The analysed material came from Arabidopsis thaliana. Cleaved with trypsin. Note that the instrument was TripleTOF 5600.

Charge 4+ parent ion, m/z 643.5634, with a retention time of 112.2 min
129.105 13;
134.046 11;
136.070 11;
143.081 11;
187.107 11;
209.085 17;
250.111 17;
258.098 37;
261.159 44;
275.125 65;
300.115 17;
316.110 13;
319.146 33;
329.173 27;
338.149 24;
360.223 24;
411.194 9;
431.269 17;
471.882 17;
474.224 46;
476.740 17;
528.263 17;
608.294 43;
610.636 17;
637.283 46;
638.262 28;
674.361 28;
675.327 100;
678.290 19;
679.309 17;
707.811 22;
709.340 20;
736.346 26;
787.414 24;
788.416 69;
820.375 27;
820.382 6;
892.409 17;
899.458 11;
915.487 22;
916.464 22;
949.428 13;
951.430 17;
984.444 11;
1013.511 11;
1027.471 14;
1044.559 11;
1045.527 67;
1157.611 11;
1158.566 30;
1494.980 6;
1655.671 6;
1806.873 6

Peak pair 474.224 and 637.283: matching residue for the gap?
The residue mass of tyrosine (Y) is 163.063, which matches the gap of 163.059.

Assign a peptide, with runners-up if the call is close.
HHQAYVTNYNNALEQLDQ(deam)AVNK
Reliability: probable
Runners-up: nothing close

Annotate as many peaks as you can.
261.159 is y2+; 275.125 is b2+; 319.146 is b5++; 360.223 is y3+; 431.269 is y4+; 471.882 is b12+++; 474.224 is b4+; 637.283 is b5+; 675.327 is y6+; 736.346 is b6+; 788.416 is y7+; 820.375 is b7-NH3+; 892.409 is b15++; 899.458 is y8-NH3+; 916.464 is y8+; 951.430 is b8+; 1045.527 is y9+

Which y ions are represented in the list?
y2, y3, y4, y6, y7, y8 and y9.

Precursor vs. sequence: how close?
The error is +3.7 ppm, given a calculated m/z of 643.5610.

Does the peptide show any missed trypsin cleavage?
Zero.

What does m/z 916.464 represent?
The signal at m/z 916.464 is annotated y8+: the last 8 residues (QLDQAVNK), charge 1+.